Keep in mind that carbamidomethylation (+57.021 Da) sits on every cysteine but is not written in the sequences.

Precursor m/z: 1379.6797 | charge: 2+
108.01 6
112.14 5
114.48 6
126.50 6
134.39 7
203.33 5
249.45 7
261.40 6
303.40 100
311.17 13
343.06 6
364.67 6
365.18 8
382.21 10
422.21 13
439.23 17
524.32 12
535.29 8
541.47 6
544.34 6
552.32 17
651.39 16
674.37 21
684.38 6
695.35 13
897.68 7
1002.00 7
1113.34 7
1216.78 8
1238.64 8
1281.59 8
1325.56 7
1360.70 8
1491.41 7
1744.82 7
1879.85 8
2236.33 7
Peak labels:
311.17 → b3
365.18 → b4-NH3
382.21 → b4
422.21 → b5-NH3
439.23 → b5
524.32 → a6
535.29 → b6-NH3
552.32 → b6
651.39 → b7
695.35 → y5
1879.85 → y17
Possible sequences: {"NPVAGIVVEPIQSEGGDNEASPEFFR": "90%"}
Calculated monoisotopic mass: 2757.3246 Da; Precursor error: +7.3 ppm; Explained intensity: 33%; Bonds covered: 7 of 25; Order not fixed by the main ion series: N1-V3, V8-E9, P10-S21, P22-R26

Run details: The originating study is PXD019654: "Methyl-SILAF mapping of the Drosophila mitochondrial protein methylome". Sample origin: Drosophila melanogaster. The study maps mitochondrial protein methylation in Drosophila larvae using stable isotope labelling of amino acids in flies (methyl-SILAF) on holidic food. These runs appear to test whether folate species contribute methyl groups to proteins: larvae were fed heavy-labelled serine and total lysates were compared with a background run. The enzyme used for digestion was trypsin. Fragmented using HCD.